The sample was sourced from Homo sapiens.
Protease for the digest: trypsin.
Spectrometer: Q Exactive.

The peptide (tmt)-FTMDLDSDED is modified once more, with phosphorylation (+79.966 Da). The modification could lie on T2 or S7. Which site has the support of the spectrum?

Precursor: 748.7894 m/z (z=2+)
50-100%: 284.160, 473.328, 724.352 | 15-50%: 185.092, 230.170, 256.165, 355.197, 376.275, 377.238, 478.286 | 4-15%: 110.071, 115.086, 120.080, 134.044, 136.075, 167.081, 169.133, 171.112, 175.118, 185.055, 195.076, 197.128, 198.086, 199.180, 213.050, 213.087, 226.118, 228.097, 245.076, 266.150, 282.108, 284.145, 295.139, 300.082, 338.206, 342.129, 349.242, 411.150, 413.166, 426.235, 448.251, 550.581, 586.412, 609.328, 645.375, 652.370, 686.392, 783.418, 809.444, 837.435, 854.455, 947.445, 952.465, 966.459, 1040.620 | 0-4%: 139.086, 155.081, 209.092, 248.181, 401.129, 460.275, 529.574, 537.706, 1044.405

ion(s): b2 at 478.286, b3 at 609.328 and b4 at 724.352 | fits: S7 | does not fit: T2. S7 bears the modification, and the peptide is (tmt)-FTMDLDS(ph)DED.

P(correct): 99%
Annotated peaks:
y1	134.044
b1	377.238
b2	478.286
b3	609.328
b4	724.352
b5	837.435
b6	952.465
y2-H2O	245.076
b2-H2O	460.275
a1	349.242
a5	809.444
immonium F	120.080
intact tag	230.170